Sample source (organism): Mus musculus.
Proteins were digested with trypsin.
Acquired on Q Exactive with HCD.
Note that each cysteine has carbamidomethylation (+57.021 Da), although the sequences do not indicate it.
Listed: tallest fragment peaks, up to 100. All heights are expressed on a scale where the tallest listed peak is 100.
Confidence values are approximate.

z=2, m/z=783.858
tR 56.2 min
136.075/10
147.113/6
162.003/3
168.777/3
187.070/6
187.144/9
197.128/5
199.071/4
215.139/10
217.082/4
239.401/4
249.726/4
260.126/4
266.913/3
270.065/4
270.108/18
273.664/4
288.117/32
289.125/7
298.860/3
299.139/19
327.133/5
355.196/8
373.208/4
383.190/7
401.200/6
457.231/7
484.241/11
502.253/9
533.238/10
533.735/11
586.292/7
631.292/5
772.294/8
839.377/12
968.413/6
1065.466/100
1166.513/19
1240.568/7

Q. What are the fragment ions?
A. y1 147.11; b2 187.07; int TL-CO 187.14; int TL-H2O 197.13; int DT-H2O 199.07; int TL 215.14; int DT 217.08; a3 260.13; b3-H2O 270.11; b3 288.12; a4 373.21; b4-H2O 383.19; b4 401.20; b5-H2O 484.24; b5 502.25; y8^2+ 533.24; y8^2+ iso1 533.74; y10-H2O^2+ 631.29; int PEECQQ 772.29; y6 839.38; y7 968.41; y8 1065.47; y9 1166.51

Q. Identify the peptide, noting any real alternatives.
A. ADTLTPEECQQFK (secure, 99%)

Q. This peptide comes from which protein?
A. Septin-7 (Septin7, O55131), residues 195 to 207.

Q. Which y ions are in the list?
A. y1, y6, y7, y8 and y9.

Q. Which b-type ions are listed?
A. b2, b3, b4 and b5.